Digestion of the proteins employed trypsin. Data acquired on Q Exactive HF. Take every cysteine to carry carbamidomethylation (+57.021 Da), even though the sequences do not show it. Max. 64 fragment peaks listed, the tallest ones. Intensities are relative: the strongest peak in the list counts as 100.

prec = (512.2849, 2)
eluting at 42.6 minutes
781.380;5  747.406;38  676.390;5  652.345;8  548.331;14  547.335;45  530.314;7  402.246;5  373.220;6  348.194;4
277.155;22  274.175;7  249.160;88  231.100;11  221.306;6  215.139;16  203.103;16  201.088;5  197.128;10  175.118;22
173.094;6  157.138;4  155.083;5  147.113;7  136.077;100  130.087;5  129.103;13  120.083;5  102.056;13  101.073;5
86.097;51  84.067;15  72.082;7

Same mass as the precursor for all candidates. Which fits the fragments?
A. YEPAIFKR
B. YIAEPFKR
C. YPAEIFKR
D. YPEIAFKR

Selected: B, YIAEPFKR. The b and y ion matches total 1 for A, 7 for B, 1 for C and 1 for D.

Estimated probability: 0.95
Annotation: 86.097 -> L/I immonium; 102.056 -> E immonium; 120.083 -> F immonium; 136.077 -> Y immonium; 173.094 -> internal-AE-CO; 175.118 -> y1+; 201.088 -> internal-AE; 249.160 -> a2+; 274.175 -> y4++; 277.155 -> b2+; 348.194 -> b3+; 530.314 -> y4-NH3+; 547.335 -> y4+; 676.390 -> y5+; 747.406 -> y6+